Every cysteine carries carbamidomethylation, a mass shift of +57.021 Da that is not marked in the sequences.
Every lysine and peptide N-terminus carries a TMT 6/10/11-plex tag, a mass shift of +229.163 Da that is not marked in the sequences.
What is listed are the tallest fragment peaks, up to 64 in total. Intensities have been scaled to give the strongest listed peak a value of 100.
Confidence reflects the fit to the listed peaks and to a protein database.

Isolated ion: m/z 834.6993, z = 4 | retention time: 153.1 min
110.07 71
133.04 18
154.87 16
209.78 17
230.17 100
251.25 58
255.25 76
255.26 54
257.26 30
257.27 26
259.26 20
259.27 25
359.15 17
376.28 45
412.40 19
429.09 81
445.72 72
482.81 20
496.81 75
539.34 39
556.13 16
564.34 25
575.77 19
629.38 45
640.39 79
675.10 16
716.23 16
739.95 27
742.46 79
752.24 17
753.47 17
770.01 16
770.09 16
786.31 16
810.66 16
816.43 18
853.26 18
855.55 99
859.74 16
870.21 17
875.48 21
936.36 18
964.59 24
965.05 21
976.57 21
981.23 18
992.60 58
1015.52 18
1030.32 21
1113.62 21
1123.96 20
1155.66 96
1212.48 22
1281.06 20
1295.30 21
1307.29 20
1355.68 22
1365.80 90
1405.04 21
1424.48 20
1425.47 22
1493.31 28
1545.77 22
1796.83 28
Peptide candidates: {"AASLGLLHYPILNSSLDEGCQNITYK": "90%"}
Mods: only the fixed ones
Molecular formula: C143[13C]8H241N35[15N]2O45S
Calculated monoisotopic mass: 3334.7637 Da
Precursor error: +1.3 ppm
Intensity explained: 44%
Source protein: Dihydrolipoamide acetyltransferase component of pyruvate dehydrogenase complex (A0A3Q2D7W0)
Order not fixed by the main ion series: A1-G5, P10-I11, N13-N22
Peak labels: H immonium 110.07; C(cam) immonium 133.04; intact tag 230.17; y1 376.28; b8(2+) 496.81; y2 539.34; b5 629.38; y3 640.39; b12(2+) 739.95; b6 742.46; y4 753.47; b7 855.55; b15-17(2+) 875.48; b8 992.60; b9 1155.66; b11 1365.80

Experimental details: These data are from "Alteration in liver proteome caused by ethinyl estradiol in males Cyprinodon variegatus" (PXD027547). Sample from Cyprinodon variegatus. Recorded for this sample: run type: fraction series; material: liver; sex: male; TMT mix: 5 ethinyl estradiol 100 ng/L pools and 5 solvent control (DMSO) pools; time: 7 days exposure. Digestion: trypsin. Measured on LTQ Orbitrap Elite.